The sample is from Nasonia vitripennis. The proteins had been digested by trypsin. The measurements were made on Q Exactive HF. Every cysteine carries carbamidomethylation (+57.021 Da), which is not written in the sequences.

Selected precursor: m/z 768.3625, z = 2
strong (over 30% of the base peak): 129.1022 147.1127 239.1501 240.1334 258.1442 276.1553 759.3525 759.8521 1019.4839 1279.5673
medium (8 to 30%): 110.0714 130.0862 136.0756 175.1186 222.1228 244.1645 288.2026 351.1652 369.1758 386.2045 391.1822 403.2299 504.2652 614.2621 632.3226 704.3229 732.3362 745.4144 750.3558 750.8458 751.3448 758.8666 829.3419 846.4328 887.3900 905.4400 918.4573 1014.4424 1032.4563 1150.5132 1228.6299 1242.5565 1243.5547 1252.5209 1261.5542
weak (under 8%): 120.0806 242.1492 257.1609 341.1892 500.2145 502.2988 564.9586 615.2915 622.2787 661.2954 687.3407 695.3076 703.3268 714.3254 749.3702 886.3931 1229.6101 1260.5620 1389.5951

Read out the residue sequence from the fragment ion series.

The precursor's neutral mass is 1534.710 Da, given m/z 768.3625 and charge 2+.

The y series goes from the C-terminus, and its starting value is water plus a proton (19.018):
y1 147.1127: +128.0949 = K
y2 276.1553: +129.0426 = E
y3 391.1822: +115.0269 = D
y4 504.2652: +113.0830 = L/I
y5 632.3226: +128.0574 = Q
y6 745.4144: +113.0918 = L/I
y7 905.4400: +160.0256 = C(+57.02)
y8 1019.4839: +114.0439 = N
y9 1150.5132: +131.0293 = M
y10 1279.5673: +129.0541 = E
Spacing between the final y ion and MH+: 256.15 = a mass that would fit K + Q

b series, reading in from the N-terminus, initial value a proton (1.007):
b2 257.1609: +256.1536 = a mass that would fit K + Q
b3 386.2045: +129.0436 = E
b? 1032.4563: +646.2518 = an open gap
b? 1260.5620: +228.1057 = a mass that would fit D + L/I, or E + V, or M + P, or N + N
b? 1389.5951: +129.0331 = E
Remainder from the last b ion to MH+ minus water: 128.11 = K

From these steps alone: <gap 256.1536>EMNCLQLDEK. L stands for leucine or isoleucine, which have the same mass.

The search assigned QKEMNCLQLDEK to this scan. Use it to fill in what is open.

256.1536 Da is QK, whose residues add up to 256.154.
Peptide mass: 1534.712 Da (calculated).

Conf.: 0.99
Peak assignments: 129.10 is y(1)-H2O, 130.09 is y(1)-NH3, 147.11 is y(1), 239.15 is b(2)-H2O, 240.13 is b(2)-NH3, 242.15 is internal LQ, 257.16 is b(2), 258.14 is y(2)-H2O, 276.16 is y(2), 369.18 is b(3)-NH3, 386.20 is b(3), 391.18 is y(3), 500.21 is b(4)-NH3, 504.27 is y(4), 614.26 is b(5)-NH3, 615.29 is y(5)-NH3, 622.28 is b(10)-NH3++, 632.32 is y(5), 695.31 is b(11)++, 704.32 is y(11)++, 745.41 is y(6), 759.35 is prec-H2O++, 759.85 is prec-NH3++, 886.39 is b(7)-H2O, 887.39 is b(7)-NH3, 905.44 is y(7), 1014.44 is b(8)-H2O, 1019.48 is y(8), 1032.46 is b(8), 1150.51 is y(9), 1242.56 is b(10)-H2O, 1243.55 is b(10)-NH3, 1260.56 is b(10), 1261.55 is y(10)-H2O, 1279.57 is y(10), 1389.60 is b(11)